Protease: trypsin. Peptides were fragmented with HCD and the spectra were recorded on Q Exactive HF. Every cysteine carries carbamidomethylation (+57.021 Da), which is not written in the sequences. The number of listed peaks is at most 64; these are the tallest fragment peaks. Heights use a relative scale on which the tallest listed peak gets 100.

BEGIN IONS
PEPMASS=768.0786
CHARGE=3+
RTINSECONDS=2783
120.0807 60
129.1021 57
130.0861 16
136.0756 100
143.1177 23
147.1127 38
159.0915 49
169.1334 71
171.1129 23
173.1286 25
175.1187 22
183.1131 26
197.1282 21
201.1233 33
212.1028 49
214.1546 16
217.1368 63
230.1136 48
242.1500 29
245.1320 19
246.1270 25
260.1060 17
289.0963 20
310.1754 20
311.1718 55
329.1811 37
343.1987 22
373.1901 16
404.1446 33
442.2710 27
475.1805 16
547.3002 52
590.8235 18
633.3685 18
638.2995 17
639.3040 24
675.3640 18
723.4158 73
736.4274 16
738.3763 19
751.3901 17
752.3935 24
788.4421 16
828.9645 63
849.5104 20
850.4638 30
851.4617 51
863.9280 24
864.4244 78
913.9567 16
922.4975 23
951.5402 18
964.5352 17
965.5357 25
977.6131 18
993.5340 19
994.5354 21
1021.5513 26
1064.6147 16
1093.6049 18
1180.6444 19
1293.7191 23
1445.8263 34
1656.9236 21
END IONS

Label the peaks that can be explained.
147.1127 y1 | 310.1754 y2 | 736.4274 y6 | 849.5104 y7 | 977.6131 y8 | 1445.8263 y12 | 723.4158 y12++ | 1656.9236 y14 | 828.9645 y14++ | 245.1320 b2 | 373.1901 b3 | 129.1021 y1-H2O | 130.0861 y1-NH3 | 217.1368 a2 | 136.0756 Y immonium

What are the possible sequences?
{"LMQCLPNPEEIKLALELYK": "near certain, 99%"}

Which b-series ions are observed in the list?
b2 and b3.